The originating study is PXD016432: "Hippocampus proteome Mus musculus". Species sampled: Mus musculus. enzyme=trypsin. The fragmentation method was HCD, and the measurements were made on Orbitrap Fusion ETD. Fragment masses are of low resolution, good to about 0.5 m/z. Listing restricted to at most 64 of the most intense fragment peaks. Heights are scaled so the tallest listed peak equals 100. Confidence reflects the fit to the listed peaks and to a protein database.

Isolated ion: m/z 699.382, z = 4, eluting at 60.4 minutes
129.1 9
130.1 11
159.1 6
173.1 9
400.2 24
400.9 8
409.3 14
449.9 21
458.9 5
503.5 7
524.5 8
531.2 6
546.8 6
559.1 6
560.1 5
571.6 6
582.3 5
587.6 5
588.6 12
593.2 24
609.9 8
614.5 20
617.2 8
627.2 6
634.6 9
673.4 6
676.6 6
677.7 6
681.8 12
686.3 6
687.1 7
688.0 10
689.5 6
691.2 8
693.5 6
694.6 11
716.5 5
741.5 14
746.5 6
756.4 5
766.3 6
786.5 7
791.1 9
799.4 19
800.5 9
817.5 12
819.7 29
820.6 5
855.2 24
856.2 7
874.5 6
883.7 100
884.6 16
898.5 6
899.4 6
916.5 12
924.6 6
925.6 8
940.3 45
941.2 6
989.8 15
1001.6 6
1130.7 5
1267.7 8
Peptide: [Carbamyl]-SKDDQVTVIGAGVTLHEALAAAESLKK [35%] / SK[Carbamyl]DDQVTVIGAGVTLHEALAAAESLKK [5%] / another sequence or form [60%]
Assigned peaks (best match):
y7 746.5
y11 1130.7
y12 1267.7
y12²⁺ 634.6
y13²⁺ 691.2
y14²⁺ 741.5
y15²⁺ 791.1
y16²⁺ 819.7
y16³⁺ 546.8
y17²⁺ 855.2
y18²⁺ 883.7
y19²⁺ 940.3
y19³⁺ 627.2
b5 617.2
b6 716.5
b8 916.5
b8²⁺ 458.9
y1-H2O 129.1
b8-H2O 898.5
b8-NH3 899.4
b2²⁺ or y1-NH3 130.1
b7²⁺ or y8²⁺ 409.3
b7-H2O or y8-H2O 799.4
y8 or b7 817.5
y20²⁺ or b19²⁺ 989.8